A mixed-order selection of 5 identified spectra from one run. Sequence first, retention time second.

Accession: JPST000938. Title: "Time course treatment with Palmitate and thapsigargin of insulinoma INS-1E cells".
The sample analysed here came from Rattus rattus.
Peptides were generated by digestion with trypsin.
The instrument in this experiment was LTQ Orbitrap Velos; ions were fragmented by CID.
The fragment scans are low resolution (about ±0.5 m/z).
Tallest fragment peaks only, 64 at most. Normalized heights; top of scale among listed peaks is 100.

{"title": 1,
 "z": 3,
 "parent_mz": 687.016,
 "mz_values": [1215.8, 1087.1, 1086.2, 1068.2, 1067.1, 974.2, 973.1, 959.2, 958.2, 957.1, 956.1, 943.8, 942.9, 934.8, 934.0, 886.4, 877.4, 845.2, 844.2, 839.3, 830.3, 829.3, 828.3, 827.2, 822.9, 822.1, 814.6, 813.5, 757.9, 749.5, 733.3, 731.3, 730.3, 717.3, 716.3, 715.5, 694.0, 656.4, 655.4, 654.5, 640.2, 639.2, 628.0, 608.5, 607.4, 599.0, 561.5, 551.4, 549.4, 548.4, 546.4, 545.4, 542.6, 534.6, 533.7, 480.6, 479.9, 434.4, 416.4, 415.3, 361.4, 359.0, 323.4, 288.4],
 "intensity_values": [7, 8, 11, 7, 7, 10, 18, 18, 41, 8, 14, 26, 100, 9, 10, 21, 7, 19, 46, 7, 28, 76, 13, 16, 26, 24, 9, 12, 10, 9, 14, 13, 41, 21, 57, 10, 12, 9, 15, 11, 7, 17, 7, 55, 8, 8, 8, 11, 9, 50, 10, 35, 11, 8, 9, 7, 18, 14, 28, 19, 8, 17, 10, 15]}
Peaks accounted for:
mz,ion
416.4,y3 +QLR
545.4,y4 +E
730.3,y6 +GQ
844.2,y7 +N
551.4,y9++ +QE
548.4,b2 +(+304.21)-EN
716.3,b4 +PA
829.3,b5 +L
958.2,b6 +E
608.5,b8++ +QE
694.0,b10++ +NG
757.9,b11++ +Q
886.4,b13++ +EQ
942.9,b14++ +L
877.4,b13-H2O++
934.0,b14-H2O++
813.5,y14++ or b12-H2O++
546.4,y4 isotope
549.4,b2 isotope
717.3,b4 isotope
731.3,y6 isotope
830.3,b5 isotope
845.2,y7 isotope
959.2,b6 isotope
Putative IDs:
1) (+304.21)-ENPALEQENGQEQLR: 99%
tR = 31.8 min

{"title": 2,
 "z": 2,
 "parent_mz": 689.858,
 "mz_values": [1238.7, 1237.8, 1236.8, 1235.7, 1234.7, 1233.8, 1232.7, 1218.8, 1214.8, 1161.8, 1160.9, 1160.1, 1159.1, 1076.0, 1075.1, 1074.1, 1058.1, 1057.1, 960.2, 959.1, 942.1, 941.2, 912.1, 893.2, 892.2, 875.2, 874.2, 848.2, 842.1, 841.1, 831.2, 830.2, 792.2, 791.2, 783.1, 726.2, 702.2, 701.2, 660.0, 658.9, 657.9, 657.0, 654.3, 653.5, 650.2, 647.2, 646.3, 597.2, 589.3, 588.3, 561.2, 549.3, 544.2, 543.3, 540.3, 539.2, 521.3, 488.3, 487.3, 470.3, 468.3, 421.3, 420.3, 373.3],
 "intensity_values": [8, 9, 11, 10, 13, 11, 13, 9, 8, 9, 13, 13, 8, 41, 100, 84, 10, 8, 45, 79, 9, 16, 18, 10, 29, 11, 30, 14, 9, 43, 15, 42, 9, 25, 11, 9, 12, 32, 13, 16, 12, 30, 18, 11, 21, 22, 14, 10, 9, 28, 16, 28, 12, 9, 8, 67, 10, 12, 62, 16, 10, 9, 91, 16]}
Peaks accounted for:
mz,ion
487.3,y4
588.3,y5 +T
701.2,y6 +L
830.2,y7 +E
959.1,y8 +E
420.3,b1 +(+304.21)-D
549.3,b2 +E
791.2,b4 +EL
892.2,b5 +T
521.3,a2
650.2,a3
421.3,b1 isotope
488.3,y4 isotope
589.3,y5 isotope
702.2,y6 isotope
792.2,b4 isotope
831.2,y7 isotope
893.2,b5 isotope
960.2,y8 isotope
Putative IDs:
1) (+304.21)-DEELTPSQR: 99%
tR = 17.4 min

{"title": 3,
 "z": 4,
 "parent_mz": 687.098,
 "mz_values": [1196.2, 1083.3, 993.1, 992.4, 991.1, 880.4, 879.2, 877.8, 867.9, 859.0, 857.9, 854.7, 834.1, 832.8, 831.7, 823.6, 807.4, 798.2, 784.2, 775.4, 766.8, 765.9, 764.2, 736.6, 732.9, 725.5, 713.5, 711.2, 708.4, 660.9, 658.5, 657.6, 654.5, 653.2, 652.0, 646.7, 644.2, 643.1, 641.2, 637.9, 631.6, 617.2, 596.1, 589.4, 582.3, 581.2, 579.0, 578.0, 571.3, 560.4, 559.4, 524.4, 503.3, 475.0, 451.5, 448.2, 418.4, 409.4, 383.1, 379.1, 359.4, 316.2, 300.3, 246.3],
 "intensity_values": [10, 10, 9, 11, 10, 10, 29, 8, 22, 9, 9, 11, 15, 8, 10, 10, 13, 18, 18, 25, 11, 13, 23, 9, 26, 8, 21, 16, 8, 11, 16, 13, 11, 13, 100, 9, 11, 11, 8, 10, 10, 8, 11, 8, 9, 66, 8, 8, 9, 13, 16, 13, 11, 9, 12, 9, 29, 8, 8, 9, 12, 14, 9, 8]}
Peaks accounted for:
mz,ion
246.3,y2 +AR
764.2,y7
383.1,y7++
879.2,y8 +D
992.4,y9 +I
660.9,y13++
711.2,y14++ +T
775.4,y15++ +Q
831.7,y16++ +I
418.4,b1 +(+304.21)-I
581.2,b2 +Y
807.4,b4 +PE
877.8,b13++
652.0,y13-H2O++
1083.3,y20++ or b6
582.3,b2 isotope
Putative IDs:
1) (+304.21)-IYPEEM(+15.99)IQTGISAIDGM(+15.99)NSIAR: 99%
tR = 55.6 min

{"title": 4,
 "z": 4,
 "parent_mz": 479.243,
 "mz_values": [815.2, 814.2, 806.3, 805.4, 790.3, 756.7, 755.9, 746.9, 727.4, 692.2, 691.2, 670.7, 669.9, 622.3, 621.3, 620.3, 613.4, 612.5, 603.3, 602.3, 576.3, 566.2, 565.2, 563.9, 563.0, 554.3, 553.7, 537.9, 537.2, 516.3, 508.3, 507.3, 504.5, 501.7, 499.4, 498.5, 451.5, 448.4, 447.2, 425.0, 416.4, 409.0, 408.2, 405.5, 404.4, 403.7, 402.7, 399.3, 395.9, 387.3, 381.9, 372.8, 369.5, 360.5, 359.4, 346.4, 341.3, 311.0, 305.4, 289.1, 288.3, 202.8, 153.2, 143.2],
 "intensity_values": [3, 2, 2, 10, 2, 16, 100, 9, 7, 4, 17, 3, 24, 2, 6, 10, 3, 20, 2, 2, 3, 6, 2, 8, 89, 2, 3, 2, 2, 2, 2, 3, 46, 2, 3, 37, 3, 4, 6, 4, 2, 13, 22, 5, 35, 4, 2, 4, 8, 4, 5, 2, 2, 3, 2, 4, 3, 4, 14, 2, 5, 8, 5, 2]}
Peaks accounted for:
mz,ion
620.3,y5
498.5,y8++ +FEV
563.0,y9++ +E
612.5,y10++ +V
669.9,y11++ +D
727.4,y12++ +D
755.9,y13++ +G
504.5,y13+++
404.4,b1 +(+304.21)-V
202.8,b1++
576.3,b3 +GD
516.3,y4-NH3
746.9,y13-H2O++
691.2,b4 or b10++
405.5,b1 isotope
Putative IDs:
1) (+304.21)-VGDDVEFEVSSDRR: 99%
tR = 40.9 min

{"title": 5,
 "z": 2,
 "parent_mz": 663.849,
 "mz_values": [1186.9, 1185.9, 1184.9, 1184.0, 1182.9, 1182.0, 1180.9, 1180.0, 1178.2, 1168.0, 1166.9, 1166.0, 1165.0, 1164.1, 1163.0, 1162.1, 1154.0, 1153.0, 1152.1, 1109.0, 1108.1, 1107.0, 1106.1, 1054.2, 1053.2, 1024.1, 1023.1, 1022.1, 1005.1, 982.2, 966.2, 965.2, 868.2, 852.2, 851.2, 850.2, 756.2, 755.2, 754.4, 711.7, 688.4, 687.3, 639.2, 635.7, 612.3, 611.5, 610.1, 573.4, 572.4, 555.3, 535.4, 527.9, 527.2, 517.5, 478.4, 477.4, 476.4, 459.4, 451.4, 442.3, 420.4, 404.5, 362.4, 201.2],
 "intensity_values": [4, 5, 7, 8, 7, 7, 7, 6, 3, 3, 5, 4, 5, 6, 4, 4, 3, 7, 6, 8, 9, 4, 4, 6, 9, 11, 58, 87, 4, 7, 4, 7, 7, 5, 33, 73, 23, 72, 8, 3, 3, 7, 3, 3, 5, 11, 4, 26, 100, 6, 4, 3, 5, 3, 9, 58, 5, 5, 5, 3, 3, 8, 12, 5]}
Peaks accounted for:
mz,ion
572.4,y5
687.3,y6 +D
850.2,y7 +Y
362.4,b1 +(+304.21)-G
477.4,b2 +D
755.2,b4 +YD
868.2,b5 +L
982.2,b6 +N
1053.2,b7 +A
478.4,b2 isotope
573.4,y5 isotope
688.4,y6 isotope
756.2,b4 isotope
851.2,y7 isotope
1054.2,b7 isotope
Putative IDs:
1) (+304.21)-GDYDLNAVR: 99%
tR = 35.1 min